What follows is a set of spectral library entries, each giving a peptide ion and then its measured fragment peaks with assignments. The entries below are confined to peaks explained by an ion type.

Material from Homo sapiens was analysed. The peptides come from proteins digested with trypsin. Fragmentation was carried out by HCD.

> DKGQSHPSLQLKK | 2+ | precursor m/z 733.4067
110.0716,3 imm. H
129.1018,58 y1-H2O
130.0860,6 y1-NH3
147.1123,8 y1
226.1173,9 b2-H2O
242.1857,13 internal-LK
244.1290,6 b2
257.1953,4 y2-H2O
275.2063,23 y2
283.1399,3 b3-H2O
301.1494,3 b3
388.2897,15 y3
412.1790,4 b4-NH3
426.2331,8 internal-PSLQ
429.2052,8 b4
498.2280,3 b5-H2O
516.2374,9 b5
516.3475,8 y4
531.2545,3 b10-NH3 2+
539.3168,11 internal-PSLQL
539.7643,17 b10 2+
574.3311,3 y10-H2O 2+
574.8282,4 y10-H2O 2+ iso1
587.7950,7 b11-NH3 2+
596.3060,21 b11 2+
602.8412,3 y11-H2O 2+
603.3427,4 y11-H2O 2+ iso1
611.8462,57 y11 2+
625.3011,17 a6
629.4274,6 y5
635.2827,17 b6-H2O
636.2696,4 b6-NH3
653.2981,73 b6
660.3535,40 b12 2+
667.4110,17 internal-PSLQLK
675.8928,62 y12 2+
724.4009,46 parent-H2O 2+
724.8986,54 parent-NH3 2+
795.5045,4 y7-H2O
813.5158,100 y7
1037.6050,30 y9
1078.5210,27 b10
1191.6050,39 b11
1222.6929,17 y11
1319.6934,9 b12
Estimated confidence: 0.99

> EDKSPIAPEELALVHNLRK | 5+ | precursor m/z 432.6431
110.0720,25 imm. H
129.1029,26 y1-H2O
147.1133,17 y1
157.1335,22 internal-IA-CO
185.1293,22 internal-IA
199.1081,25 internal-PE-CO
227.1029,50 internal-PE
237.1350,6 internal-VH
334.2040,57 y5 2+
356.1451,61 b3-NH3
383.7381,54 y6 2+
440.2805,62 y7 2+
442.1954,21 b4-H2O
473.6090,55 y12 3+
475.7989,100 y8 2+
530.3406,40 y4
532.3412,34 y9 2+
596.8619,15 y10 2+
652.3267,33 b6-H2O
661.3832,6 y11 2+
667.4004,66 y5
723.3667,43 b7-H2O
741.3773,33 b7
766.4699,20 y6
879.5573,8 y7
Estimated confidence: 0.99

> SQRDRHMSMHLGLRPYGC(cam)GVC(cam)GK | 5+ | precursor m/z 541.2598
187.1081,10 y2-NH3
204.1346,14 y2
364.1648,29 y3
422.8560,15 b10 3+
487.2260,10 b4
499.7311,15 b8 2+
520.2599,16 y5
525.2617,8 y14 3+
537.8545,9 parent-NH3 5+
538.0558,11 parent-NH3 5+ iso1
538.2563,18 parent-NH3 5+ iso2
565.2534,58 b9 2+
633.7830,82 b10 2+
662.3191,100 y12 2+
718.8616,40 y13 2+
747.3523,20 b19 3+
997.4189,10 y9
Estimated confidence: 0.99